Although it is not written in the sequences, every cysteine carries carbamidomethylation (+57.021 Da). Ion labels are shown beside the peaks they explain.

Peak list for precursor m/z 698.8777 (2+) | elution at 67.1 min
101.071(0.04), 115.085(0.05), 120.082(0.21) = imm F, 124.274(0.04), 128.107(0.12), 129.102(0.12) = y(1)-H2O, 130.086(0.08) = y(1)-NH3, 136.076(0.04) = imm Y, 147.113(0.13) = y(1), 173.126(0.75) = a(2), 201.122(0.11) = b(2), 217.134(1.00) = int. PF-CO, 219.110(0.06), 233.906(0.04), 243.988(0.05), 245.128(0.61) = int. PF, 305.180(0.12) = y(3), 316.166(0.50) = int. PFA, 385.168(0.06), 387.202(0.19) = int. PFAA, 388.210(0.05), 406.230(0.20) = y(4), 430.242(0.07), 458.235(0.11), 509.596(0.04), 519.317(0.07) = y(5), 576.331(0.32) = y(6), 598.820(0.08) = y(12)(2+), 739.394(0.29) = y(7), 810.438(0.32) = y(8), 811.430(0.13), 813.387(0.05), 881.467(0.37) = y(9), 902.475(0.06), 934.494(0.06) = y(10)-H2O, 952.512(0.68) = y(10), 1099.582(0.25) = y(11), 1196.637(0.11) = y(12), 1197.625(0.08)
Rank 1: TVPFAAAYGLTGTK
Confidence in the match: firm
Modified residues: none
Molecular formula: C65H101N15O19
Calculated monoisotopic mass: 1395.7398 Da
Precursor error: +0.7 ppm
Bond coverage: 11 of 13
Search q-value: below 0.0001
Protein's organism: Streptococcus pneumoniae
Observed mass: 1395.741 Da
Order not shown by the fragments: T1-V2, G12-T13

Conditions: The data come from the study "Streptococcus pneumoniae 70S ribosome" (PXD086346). The sample is from Streptococcus pneumoniae TIGR4. Conditions of this sample: strain: TIGR4; material: purified 70S ribosome; genotype: wild type; extract: in-gel trypsin digest, three gel slices. The peptides result from digestion with trypsin. MS instrument: Q Exactive HF.